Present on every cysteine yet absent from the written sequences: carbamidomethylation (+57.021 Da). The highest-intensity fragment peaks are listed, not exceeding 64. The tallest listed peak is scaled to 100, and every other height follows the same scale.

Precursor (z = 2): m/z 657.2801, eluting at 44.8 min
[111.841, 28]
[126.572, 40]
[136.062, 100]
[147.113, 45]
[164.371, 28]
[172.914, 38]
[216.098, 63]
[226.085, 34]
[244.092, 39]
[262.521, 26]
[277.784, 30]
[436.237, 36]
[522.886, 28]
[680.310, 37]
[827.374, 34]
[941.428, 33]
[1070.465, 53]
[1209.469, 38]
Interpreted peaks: y1+ (147.11), y4+ (436.24), y6+ (680.31), y7+ (827.37), y8+ (941.43), y9+ (1070.47), b2+ (244.09), b2-H2O+ (226.09), a2+ (216.10)
Possible peptides:
- NEENFEDTSTK (prob. 99%)
Calculated mass: 1312.5419 Da
Intensity explained: 51%
Protein match: Membrane-anchored lipid-binding protein YSP2 (YSP2, Q06681)
Protein's organism: Saccharomyces cerevisiae
Precursor neutral mass: 1312.546 Da
Order taken from the database: N1-E2, E6-D7, T8-T10

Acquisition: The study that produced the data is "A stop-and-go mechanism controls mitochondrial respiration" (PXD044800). The sample under study is from Saccharomyces cerevisiae. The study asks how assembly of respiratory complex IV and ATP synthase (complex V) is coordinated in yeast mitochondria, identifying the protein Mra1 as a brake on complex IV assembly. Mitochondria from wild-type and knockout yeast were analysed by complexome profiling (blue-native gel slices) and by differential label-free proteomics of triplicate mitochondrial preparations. Experimental condition: material: mitochondria. The digest was prepared with trypsin. For these measurements the instrument was Orbitrap Exploris 480.